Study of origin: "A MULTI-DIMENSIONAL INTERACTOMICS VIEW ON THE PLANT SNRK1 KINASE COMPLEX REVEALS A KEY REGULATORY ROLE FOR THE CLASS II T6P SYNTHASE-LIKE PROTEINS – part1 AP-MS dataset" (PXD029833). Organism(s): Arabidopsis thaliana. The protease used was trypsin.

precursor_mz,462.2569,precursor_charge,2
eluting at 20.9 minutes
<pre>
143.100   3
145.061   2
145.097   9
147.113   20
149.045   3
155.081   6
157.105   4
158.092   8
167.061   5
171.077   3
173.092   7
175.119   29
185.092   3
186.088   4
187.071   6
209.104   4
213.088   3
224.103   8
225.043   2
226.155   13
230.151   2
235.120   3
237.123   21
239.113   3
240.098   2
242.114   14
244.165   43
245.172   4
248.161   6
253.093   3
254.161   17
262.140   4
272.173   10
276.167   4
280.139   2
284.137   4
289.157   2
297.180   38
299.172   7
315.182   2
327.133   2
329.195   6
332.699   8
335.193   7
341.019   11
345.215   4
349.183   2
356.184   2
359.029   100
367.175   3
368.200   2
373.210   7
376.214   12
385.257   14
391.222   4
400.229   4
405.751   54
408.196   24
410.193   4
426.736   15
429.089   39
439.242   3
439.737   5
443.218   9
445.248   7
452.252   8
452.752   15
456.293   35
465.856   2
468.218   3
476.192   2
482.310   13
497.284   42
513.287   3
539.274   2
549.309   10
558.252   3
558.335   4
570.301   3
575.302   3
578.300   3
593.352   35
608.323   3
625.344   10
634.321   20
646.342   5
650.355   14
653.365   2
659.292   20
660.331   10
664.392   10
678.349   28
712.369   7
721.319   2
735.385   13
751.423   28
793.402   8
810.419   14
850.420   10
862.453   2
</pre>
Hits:
* LGQQPPQR (prob. 0.90)
Modified residues: none
Formula: C39H66N14O12
Theoretical neutral mass: 922.4985 Da
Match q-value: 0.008
Observed mass: 922.499 Da
Stretches of unproven order: G2-Q3, P6-Q7
Fragment annotation:
158.092,y1-NH3
175.119,y1
299.172,b3
400.229,y3
497.284,y4
608.323,y5-NH3
625.344,y5
793.402,y7-NH3
810.419,y7